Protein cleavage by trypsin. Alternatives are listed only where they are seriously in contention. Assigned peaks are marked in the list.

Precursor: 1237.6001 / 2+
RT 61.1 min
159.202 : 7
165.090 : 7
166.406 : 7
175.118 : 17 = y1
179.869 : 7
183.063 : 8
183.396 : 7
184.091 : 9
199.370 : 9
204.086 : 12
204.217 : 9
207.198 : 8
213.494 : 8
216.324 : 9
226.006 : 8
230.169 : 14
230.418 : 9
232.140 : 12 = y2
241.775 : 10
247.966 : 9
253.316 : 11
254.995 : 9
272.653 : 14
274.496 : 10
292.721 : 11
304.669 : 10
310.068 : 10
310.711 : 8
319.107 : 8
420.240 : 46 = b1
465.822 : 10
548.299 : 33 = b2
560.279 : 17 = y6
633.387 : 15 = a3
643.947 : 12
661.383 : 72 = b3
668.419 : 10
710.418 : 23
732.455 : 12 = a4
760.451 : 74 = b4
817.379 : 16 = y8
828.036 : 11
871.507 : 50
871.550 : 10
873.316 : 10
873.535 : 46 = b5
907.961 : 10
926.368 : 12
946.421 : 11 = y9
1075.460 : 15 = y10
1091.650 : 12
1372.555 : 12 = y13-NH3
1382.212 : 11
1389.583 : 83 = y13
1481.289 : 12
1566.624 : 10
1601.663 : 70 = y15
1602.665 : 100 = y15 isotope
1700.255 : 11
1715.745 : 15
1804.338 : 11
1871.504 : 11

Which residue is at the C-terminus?
R, that is, arginine.

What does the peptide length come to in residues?
It has 20 residues.

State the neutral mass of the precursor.
2473.186 Da, found by subtracting 1.00728 from the m/z and multiplying the difference by 2.

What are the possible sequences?
(+304.21)-DQLVIPDGQEEEQEAAGEGR (99%)

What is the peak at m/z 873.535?
mz=873.535; ion=b5; description=the first 5 residues (DQLVI), charge 1+

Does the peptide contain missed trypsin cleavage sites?
No.